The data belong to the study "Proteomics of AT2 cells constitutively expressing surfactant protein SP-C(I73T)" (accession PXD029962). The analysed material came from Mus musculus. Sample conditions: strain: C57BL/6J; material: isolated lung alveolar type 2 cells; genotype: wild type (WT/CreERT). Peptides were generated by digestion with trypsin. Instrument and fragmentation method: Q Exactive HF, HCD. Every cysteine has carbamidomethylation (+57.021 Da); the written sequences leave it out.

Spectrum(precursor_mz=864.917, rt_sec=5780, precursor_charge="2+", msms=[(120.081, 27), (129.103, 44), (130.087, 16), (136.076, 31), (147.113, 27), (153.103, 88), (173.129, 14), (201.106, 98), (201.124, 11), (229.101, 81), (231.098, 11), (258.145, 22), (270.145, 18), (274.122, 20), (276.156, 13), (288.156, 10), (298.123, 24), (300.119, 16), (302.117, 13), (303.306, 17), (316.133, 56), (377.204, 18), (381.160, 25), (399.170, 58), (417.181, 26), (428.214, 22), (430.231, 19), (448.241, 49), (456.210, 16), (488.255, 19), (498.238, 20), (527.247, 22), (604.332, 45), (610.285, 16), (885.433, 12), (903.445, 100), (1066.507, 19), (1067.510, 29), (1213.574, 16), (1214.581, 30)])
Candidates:
#1 PMSTVFYPSDGVATEK: secure
Modified residues: none | Theoretical neutral mass: 1727.8076 Da | Backbone bonds with an ion: 11 of 15 | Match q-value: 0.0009 | Organism: Mus musculus | Observed mass: 1727.819 Da
Peak labels: 903.445 is y9, 201.106 is a2, 229.101 is b2, 399.170 is b4-H2O, 316.133 is b3, 448.241 is y4, 604.332 is y6, 129.103 is y1-H2O, 136.076 is immonium Y, 147.113 is y1, 120.081 is immonium F, 417.181 is b4, 298.123 is b3-H2O, 527.247 is internal PSDGVA, 258.145 is y2-H2O, 498.238 is b5-H2O, 1066.507 is y10, 430.231 is y4-H2O, 377.204 is y3, 270.145 is internal STV-H2O, 456.210 is internal PSDGV, 130.087 is y1-NH3, 300.119 is internal PSD, 1213.574 is y11, 173.129 is internal TV-CO, 276.156 is y2, 885.433 is y9-H2O, 231.098 is internal TE, 201.124 is internal TV, 288.156 is internal STV